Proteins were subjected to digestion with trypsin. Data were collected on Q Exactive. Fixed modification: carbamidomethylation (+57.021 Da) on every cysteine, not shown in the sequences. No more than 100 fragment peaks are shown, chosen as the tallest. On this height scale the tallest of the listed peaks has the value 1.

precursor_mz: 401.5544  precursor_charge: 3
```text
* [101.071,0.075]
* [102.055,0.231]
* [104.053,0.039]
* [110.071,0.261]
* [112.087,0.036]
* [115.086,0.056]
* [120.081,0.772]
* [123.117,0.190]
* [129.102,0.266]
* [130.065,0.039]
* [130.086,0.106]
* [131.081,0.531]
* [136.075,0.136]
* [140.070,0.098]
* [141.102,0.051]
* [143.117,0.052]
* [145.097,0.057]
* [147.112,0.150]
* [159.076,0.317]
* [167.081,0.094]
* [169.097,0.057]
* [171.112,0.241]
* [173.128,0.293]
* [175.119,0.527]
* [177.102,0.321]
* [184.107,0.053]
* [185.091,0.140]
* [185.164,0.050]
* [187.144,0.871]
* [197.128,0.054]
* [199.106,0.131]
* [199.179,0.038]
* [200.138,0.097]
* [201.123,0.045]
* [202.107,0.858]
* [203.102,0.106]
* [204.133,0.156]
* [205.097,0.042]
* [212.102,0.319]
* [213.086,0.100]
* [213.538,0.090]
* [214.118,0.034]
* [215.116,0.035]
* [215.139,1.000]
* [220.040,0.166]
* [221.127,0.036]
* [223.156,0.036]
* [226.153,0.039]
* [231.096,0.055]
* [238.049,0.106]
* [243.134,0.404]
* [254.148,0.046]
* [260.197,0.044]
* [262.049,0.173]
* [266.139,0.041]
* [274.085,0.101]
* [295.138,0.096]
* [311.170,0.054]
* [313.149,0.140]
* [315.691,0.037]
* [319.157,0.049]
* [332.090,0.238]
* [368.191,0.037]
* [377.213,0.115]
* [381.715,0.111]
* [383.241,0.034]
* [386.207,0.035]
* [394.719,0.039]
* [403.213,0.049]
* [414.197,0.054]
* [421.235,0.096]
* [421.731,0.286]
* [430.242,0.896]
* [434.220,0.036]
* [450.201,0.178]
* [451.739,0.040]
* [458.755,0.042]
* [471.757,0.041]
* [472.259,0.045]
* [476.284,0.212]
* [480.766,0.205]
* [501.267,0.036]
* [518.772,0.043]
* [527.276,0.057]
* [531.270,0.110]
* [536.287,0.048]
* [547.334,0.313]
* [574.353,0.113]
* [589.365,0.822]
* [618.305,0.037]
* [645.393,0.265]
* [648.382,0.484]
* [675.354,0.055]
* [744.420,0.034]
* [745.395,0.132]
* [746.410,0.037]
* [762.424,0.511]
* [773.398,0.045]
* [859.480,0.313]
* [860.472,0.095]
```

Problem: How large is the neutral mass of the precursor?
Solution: The neutral mass is 1201.641 Da, from (m/z − 1.00728) × 3.

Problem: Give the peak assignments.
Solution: [(175.119, "y1 +R"), (547.334, "y4 +FPK"), (648.382, "y5 +T"), (762.424, "y6 +N"), (381.715, "y6 2+"), (859.480, "y7 +P"), (430.242, "y7 2+"), (480.766, "y8 2+ +T"), (243.134, "b2 +LE"), (383.241, "y3-NH3"), (315.691, "y5-H2O 2+"), (744.420, "y6-H2O"), (745.395, "y6-NH3"), (421.235, "y7-H2O 2+"), (421.731, "y7-NH3 2+"), (471.757, "y8-H2O 2+"), (536.287, "y9-H2O 2+"), (215.139, "a2"), (295.138, "int. TPN-H2O"), (313.149, "int. TPN"), (414.197, "int. TPNT"), (102.055, "immonium E"), (112.087, "immonium R-NH3"), (120.081, "immonium F"), (472.259, "y8-H2O 2+ isotope")]

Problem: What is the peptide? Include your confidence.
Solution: LETPNTFPKR
Certainty: 99%
Alternatives: none

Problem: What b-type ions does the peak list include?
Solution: b2.

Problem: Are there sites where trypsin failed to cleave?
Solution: missed=1; after K9.

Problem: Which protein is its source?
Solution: Nucleolar and coiled-body phosphoprotein 1 (Nolc1, E9Q5C9), residues 608 to 617.

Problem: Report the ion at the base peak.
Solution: Ion a2 is the peak at m/z 215.139: the first 2 residues (LE), charge 1+, minus CO.